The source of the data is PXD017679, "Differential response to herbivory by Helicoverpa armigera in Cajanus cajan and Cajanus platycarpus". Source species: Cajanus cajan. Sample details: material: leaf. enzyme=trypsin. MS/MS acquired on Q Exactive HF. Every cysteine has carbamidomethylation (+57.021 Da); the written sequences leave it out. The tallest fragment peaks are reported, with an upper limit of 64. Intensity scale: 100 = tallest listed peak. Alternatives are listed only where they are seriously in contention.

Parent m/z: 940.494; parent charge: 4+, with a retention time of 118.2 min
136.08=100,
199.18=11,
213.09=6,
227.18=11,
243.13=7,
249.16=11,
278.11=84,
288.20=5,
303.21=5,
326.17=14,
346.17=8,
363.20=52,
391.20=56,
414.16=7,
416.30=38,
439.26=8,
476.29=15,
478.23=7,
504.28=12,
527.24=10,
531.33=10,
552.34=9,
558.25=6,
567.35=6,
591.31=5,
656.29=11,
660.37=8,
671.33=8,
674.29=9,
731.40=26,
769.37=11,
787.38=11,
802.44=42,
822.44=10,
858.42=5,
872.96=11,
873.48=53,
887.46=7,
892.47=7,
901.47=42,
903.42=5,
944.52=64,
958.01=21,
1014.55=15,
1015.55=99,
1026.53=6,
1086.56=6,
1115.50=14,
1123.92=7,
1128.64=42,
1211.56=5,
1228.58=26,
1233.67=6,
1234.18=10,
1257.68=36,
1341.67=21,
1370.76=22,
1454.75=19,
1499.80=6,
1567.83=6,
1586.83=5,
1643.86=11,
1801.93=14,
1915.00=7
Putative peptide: GGYIISDNSSGNKPDIILIGTGSELEIAAAAAEDLRK
P(correct): 0.99
PTMs: none; Theoretical neutral mass: 3757.9374 Da; Bonds covered: 24 of 36; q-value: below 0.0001; Protein match: transketolase (KK1_031309, A0A151RWZ7); Position in protein: 619-655; Organism: Cajanus cajan; Measured neutral mass: 3757.947 Da
Peak assignments: 136.08 (immonium Y) | 199.18 (II-CO internal) | 213.09 (PD internal) | 227.18 (II internal) | 243.13 (EL internal) | 278.11 (b3) | 303.21 (y2) | 326.17 (PDI internal) | 363.20 (a4) | 391.20 (b4) | 416.30 (y3) | 439.26 (PDII internal) | 476.29 (a5) | 504.28 (b5) | 531.33 (y4) | 552.34 (PDIIL internal) | 591.31 (b6) | 660.37 (y5) | 731.40 (y6) | 802.44 (y7) | 822.44 (y16 2+) | 872.96 (y17 2+) | 873.48 (y8) | 892.47 (y18-H2O 2+) | 901.47 (y18 2+) | 944.52 (y9) | 958.01 (y19 2+) | 1014.55 (y20 2+) | 1015.55 (y10) | 1128.64 (y11) | 1233.67 (y24 2+) | 1234.18 (y24 2+ iso1) | 1257.68 (y12) | 1370.76 (y13) | 1499.80 (y14) | 1586.83 (y15) | 1643.86 (y16) | 1801.93 (y18) | 1915.00 (y19)